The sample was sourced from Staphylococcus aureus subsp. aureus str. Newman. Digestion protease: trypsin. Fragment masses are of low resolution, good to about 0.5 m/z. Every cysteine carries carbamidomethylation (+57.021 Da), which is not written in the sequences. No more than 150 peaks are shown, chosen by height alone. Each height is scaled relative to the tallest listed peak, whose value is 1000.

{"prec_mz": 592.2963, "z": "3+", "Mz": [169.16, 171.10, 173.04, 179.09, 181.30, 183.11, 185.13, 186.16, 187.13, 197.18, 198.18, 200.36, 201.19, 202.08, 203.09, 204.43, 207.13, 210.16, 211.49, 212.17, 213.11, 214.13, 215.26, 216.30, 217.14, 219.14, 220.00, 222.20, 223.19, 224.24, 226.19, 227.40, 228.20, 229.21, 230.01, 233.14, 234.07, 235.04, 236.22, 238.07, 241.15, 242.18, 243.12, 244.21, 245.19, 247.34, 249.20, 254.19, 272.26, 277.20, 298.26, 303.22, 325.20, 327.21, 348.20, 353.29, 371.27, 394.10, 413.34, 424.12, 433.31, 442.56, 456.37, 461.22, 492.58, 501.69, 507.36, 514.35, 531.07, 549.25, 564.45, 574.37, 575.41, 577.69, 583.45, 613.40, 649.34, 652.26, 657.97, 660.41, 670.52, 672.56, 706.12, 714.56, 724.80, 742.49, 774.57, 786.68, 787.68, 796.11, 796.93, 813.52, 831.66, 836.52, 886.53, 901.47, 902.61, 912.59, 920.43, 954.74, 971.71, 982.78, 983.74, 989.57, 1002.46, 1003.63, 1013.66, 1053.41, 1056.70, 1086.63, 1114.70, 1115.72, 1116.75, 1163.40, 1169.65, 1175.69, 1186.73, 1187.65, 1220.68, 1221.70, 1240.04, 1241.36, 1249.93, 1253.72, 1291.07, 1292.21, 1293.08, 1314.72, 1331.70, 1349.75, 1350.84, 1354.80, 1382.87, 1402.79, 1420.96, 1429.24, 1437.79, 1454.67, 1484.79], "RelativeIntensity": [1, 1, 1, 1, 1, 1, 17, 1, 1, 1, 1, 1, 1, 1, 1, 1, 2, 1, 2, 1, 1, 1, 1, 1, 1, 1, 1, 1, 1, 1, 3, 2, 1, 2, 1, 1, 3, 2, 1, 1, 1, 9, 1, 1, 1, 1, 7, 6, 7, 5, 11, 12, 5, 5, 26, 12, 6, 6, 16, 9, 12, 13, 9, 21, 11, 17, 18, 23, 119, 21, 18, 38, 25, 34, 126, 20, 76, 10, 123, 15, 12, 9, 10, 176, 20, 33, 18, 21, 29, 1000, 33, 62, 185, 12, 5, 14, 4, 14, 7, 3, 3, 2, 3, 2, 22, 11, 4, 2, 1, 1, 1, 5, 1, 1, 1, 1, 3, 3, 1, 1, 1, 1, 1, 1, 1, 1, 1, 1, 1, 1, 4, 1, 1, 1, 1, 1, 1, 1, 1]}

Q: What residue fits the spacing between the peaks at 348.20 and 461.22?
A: The gap amounts to 113.02; the matching residue is leucine or isoleucine (L/I) at residue mass 113.08.

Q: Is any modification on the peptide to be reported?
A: Yes. Present: a heavy SILAC label on K15.

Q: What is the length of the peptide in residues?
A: 15 amino acid residues.

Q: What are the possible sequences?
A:
1. LAYLQALTDDYHESK[+8.0142] (99%)

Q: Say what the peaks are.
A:
796.11,y13^2+
831.66,y14^2+
714.56,y12^2+
657.97,y11^2+
531.07,y13^3+
348.20,b3
1002.46,y8
461.22,b4
1003.63,y8 isotope

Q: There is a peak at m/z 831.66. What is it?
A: The ion y14^2+ gives the peak at m/z 831.66; it corresponds to the last 14 residues (AYLQALTDDYHESK), charge 2+.

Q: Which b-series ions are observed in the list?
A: b3 and b4.

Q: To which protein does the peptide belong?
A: Uncharacterized protein (NWMN_0799, A0A0H3K6Z1), residues 13 to 27.

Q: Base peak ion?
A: m/z 796.11 is labelled y13^2+, which refers to the last 13 residues (YLQALTDDYHESK), charge 2+.